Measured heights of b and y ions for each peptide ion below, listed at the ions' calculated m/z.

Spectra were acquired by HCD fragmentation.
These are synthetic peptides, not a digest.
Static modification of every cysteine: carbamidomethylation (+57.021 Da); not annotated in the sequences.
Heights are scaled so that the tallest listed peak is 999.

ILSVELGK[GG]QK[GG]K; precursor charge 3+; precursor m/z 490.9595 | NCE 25
(147.113 20) "y1"
(227.175 140) "b2"
(389.251 20) "y2"
(408.738 20) "y5++"
(465.280 60) "y6++"
(517.309 20) "y3"
(529.801 100) "y7++"
(579.336 60) "y8++"
(622.852 999) "y9++"
(679.394 330) "y10++"
(759.447 20) "y4"
(816.469 90) "y5"
(929.553 50) "y6"
(1058.595 30) "y7"

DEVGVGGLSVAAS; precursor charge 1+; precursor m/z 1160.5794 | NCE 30
(245.077 330) "b2"
(344.145 290) "b3"
(401.167 999) "b4"
(500.235 599) "b5"
(557.257 150) "b6"
(614.278 500) "b7"
(727.362 400) "b8"
(814.394 230) "b9"
(913.463 50) "b10"

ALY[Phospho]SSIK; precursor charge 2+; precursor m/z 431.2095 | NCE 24
(147.113 80) "y1"
(185.128 170) "b2"
(260.197 20) "y2"
(347.229 20) "y3"
(395.691 310) "y6++"
(428.158 40) "b3"
(434.261 110) "y4"
(515.190 10) "b4"
(602.222 10) "b5"
(677.291 999) "y5"
(790.375 160) "y6"

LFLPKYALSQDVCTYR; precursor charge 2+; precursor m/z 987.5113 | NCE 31
(175.119 90) "y1"
(261.160 559) "b2"
(338.182 40) "y2"
(374.244 40) "b3"
(439.230 40) "y3"
(599.261 90) "y4"
(698.329 270) "y5"
(752.367 150) "y12++"
(762.455 90) "b6"
(800.893 999) "y13++"
(813.356 100) "y6"
(833.492 40) "b7"
(857.435 180) "y14++"
(930.969 30) "y15++"
(941.415 140) "y7"
(1028.447 569) "y8"
(1141.531 410) "y9"
(1212.568 619) "y10"
(1375.631 799) "y11"
(1503.726 150) "y12"
(1600.779 729) "y13"
(1713.863 30) "y14"

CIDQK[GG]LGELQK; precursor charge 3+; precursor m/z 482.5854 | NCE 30
(147.113 170) "y1"
(274.122 190) "b2"
(275.171 130) "y2"
(344.205 20) "y6++"
(380.176 50) "b5++"
(388.255 160) "y3"
(389.149 180) "b3"
(465.274 50) "y7++"
(517.208 160) "b4"
(517.298 70) "y4"
(529.304 20) "y8++"
(574.320 999) "y5"
(586.817 60) "y9++"
(687.404 420) "y6"
(759.345 80) "b5"
(929.541 40) "y7"

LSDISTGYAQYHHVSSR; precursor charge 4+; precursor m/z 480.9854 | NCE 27
(175.119 20) "y1"
(201.123 519) "b2"
(262.151 10) "y2"
(293.159 20) "y5++"
(316.150 230) "b3"
(349.183 120) "y3"
(361.688 80) "y6++"
(362.181 100) "y9+++"
(416.535 100) "y10+++"
(429.234 50) "b4"
(435.543 60) "y11+++"
(443.220 180) "y7++"
(448.251 100) "y4"
(469.225 70) "y12+++"
(498.236 220) "y13+++"
(507.249 180) "y8++"
(516.266 30) "b5"
(535.930 50) "y14+++"
(542.768 969) "y9++"
(574.273 10) "y15+++"
(585.310 180) "y5"
(603.283 30) "y16+++"
(624.299 360) "y10++"
(652.810 879) "y11++"
(674.336 60) "b7"
(703.334 470) "y12++"
(722.369 130) "y6"
(746.850 999) "y13++"
(803.392 90) "y14++"
(837.399 20) "b8"
(885.433 80) "y7"
(1013.491 30) "y8"
(1084.528 10) "y9"

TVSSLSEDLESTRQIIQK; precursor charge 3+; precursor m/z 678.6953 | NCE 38
(147.113 280) "y1"
(201.123 999) "b2"
(275.171 230) "y2"
(288.155 180) "b3"
(375.187 100) "b4"
(388.255 190) "y3"
(487.293 20) "y8++"
(501.340 20) "y4"
(608.356 40) "y10++"
(665.870 30) "y11++"
(730.391 40) "y12++"
(773.907 170) "y13++"
(785.499 30) "y6"
(873.965 30) "y15++"
(886.547 80) "y7"
(917.481 100) "y16++"
(973.579 330) "y8"
(1102.621 310) "y9"
(1215.706 220) "y10"
(1330.733 180) "y11"
(1459.775 90) "y12"
(1546.807 90) "y13"

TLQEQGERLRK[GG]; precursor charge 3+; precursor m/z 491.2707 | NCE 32
(215.139 50) "b2"
(436.757 20) "y6++"
(500.786 70) "y7++"
(565.307 220) "y8++"
(629.337 999) "y9++"
(685.879 110) "y10++"

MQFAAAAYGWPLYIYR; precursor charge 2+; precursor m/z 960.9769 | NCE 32
(175.119 230) "y1"
(260.106 719) "b2"
(338.182 130) "y2"
(407.175 390) "b3"
(451.266 120) "y3"
(478.212 160) "b4"
(620.286 90) "b6"
(691.323 90) "b7"
(824.466 599) "y6"
(1010.546 210) "y7"
(1067.567 999) "y8"
(1230.631 739) "y9"
(1301.668 749) "y10"
(1372.705 559) "y11"
(1443.742 310) "y12"
(1514.779 300) "y13"
(1661.848 150) "y14"

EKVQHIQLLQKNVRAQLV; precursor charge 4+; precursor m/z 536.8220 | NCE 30
(118.086 818) "y1"
(231.170 327) "y2"
(258.145 54) "b2"
(311.669 54) "b5++"
(357.213 91) "b3"
(368.211 36) "b6++"
(432.240 91) "b7++"
(464.290 91) "y8++"
(485.272 36) "b4"
(487.284 18) "b12+++"
(488.782 164) "b8++"
(508.319 54) "y13+++"
(520.307 36) "b13+++"
(528.320 963) "y9++"
(545.324 218) "b9++"
(554.005 127) "y14+++"
(572.341 36) "b14+++"
(584.862 54) "y10++"
(586.367 200) "y5"
(596.020 236) "b15+++"
(596.692 109) "y15+++"
(609.354 145) "b10++"
(622.331 200) "b5"
(629.714 509) "y16+++"
(638.706 999) "b16+++"
(641.404 164) "y11++"
(673.401 54) "b11++"
(676.401 545) "b17+++"
(685.436 272) "y6"
(705.433 200) "y12++"
(761.975 91) "y13++"
(779.957 54) "b13++"
(799.478 381) "y7"
(830.504 127) "y14++"
(893.526 36) "b15++"
(927.573 73) "y8"
(957.555 145) "b16++"
(976.557 36) "b8"
(1089.641 18) "b9"

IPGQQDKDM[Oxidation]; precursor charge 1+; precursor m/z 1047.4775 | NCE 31
(396.224 120) "b4"
(409.175 290) "y3"
(524.202 230) "y4"
(524.283 230) "b5"
(639.310 579) "b6"
(652.261 130) "y5"
(767.405 689) "b7"
(837.341 539) "y7"
(882.432 619) "b8"
(934.393 999) "y8"

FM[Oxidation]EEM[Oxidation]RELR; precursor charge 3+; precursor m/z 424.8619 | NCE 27
(175.119 57) "y1"
(287.177 11) "y4++"
(288.203 182) "y2"
(295.111 91) "b2"
(360.695 148) "y5++"
(417.246 23) "y3"
(424.154 23) "b3"
(489.737 999) "y7++"
(553.196 11) "b4"
(563.255 681) "y8++"

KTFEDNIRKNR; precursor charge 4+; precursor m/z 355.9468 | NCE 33
(175.119 595) "y1"
(230.150 149) "b2"
(287.183 287) "y4++"
(289.162 255) "y2"
(343.725 702) "y5++"
(377.218 213) "b3"
(400.746 999) "y6++"
(417.257 361) "y3"
(458.260 840) "y7++"
(506.261 149) "b4"
(522.781 500) "y8++"
(596.315 128) "y9++"
(621.288 53) "b5"

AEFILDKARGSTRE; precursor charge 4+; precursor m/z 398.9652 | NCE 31
(201.087 70) "b2"
(348.155 10) "b3"
(378.207 50) "y10+++"
(388.704 40) "y7++"
(415.902 60) "y11+++"
(452.752 300) "y8++"
(464.925 50) "y12+++"
(510.265 350) "y9++"
(549.263 20) "y5"
(566.807 999) "y10++"
(623.349 310) "y11++"
(696.883 20) "y12++"